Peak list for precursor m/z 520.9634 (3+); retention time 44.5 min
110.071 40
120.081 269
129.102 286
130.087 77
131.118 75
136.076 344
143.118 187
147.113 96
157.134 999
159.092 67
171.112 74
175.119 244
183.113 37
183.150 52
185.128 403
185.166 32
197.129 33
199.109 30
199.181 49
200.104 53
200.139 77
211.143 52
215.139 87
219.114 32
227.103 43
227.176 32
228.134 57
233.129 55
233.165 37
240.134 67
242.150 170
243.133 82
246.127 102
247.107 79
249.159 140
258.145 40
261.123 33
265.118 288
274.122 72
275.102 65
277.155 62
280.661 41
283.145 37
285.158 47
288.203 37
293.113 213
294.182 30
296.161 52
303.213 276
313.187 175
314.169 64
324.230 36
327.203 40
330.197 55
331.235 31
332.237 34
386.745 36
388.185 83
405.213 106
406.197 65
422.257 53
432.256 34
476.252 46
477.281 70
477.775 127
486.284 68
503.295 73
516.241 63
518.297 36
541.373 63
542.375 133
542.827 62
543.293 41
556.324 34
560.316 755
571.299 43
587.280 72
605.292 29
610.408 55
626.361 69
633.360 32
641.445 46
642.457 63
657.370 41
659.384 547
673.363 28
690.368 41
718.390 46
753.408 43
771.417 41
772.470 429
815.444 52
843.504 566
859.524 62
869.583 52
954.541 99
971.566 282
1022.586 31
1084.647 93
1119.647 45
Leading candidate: ALEYLQALVGAEKR
ID confidence: 0.99
Modified residues: none; Calculated monoisotopic mass: 1559.8671 Da; Matched intensity: 68%; Observed mass: 1559.868 Da; Residues the ladder does not order: A1-L2
Interpreted peaks:
m/z 136.076: Y immonium
m/z 157.134: a(2)
m/z 175.119: y(1)
m/z 185.128: b(2)
m/z 200.104: internal QA
m/z 215.139: internal LE-CO
m/z 228.134: internal VGA
m/z 240.134: internal EK-H2O
m/z 242.150: internal LQ
m/z 243.133: internal LE
m/z 249.159: internal YL-CO
m/z 258.145: internal EK
m/z 265.118: internal EY-CO
m/z 275.102: internal EY-H2O
m/z 277.155: internal YL
m/z 280.661: y(5)++
m/z 293.113: internal EY
m/z 296.161: b(3)-H2O
m/z 303.213: y(2)
m/z 313.187: internal LQA
m/z 314.169: b(3)
m/z 330.197: y(6)++
m/z 388.185: internal LEY-H2O
m/z 405.213: internal YLQ
m/z 406.197: internal LEY
m/z 422.257: y(8)++
m/z 432.256: y(3)
m/z 476.252: internal YLQA
m/z 477.281: y(9)-H2O++
m/z 477.775: y(9)-NH3++
m/z 486.284: y(9)++
m/z 503.295: y(4)
m/z 542.827: y(10)++
m/z 543.293: y(5)-NH3
m/z 560.316: y(5)
m/z 659.384: y(6)
m/z 772.470: y(7)
m/z 843.504: y(8)
m/z 954.541: y(9)-NH3
m/z 971.566: y(9)
m/z 1084.647: y(10)

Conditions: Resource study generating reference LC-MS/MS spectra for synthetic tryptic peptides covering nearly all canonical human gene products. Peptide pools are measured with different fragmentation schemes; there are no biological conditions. Sample details: run type: standard. Method used for fragmentation: HCD. Origin: chemical peptide synthesis.